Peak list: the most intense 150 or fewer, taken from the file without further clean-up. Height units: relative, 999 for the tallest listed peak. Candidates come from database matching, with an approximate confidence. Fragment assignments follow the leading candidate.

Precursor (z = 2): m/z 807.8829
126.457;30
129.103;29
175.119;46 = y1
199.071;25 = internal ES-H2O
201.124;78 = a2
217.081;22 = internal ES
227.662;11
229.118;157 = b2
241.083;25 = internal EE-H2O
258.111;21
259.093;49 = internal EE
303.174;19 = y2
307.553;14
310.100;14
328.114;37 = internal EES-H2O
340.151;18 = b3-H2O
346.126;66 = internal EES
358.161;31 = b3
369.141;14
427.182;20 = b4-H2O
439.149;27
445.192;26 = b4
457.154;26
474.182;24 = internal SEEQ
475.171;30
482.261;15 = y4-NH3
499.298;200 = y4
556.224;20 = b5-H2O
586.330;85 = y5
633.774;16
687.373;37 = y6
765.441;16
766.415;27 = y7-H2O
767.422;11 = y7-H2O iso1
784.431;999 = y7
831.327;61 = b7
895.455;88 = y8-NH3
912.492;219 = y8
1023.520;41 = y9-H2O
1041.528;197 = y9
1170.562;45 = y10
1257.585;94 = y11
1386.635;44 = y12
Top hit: VEESEEQPTSPVQR - 99%
Bonds covered: 11 of 13; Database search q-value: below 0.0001; From protein: SH3 domain-containing protein (SMACR_07376, A0A8S8ZRZ9); Observed mass: 1613.751 Da; Residues whose order the peaks leave open: V1-E2, P11-V12

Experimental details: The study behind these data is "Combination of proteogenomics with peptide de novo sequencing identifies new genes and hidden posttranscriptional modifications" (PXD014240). organism=Sordaria macrospora. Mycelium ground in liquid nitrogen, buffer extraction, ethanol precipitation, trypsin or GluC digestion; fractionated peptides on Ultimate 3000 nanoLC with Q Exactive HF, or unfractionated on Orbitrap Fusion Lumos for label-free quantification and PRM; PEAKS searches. Recorded for this sample: strain: R19027 (wild type); genotype: wild type; genome: PRJNA391581; material: mycelium; time: 7 days; medium: BMM liquid medium; method: trypsin digestion, pH 8. Protease: trypsin.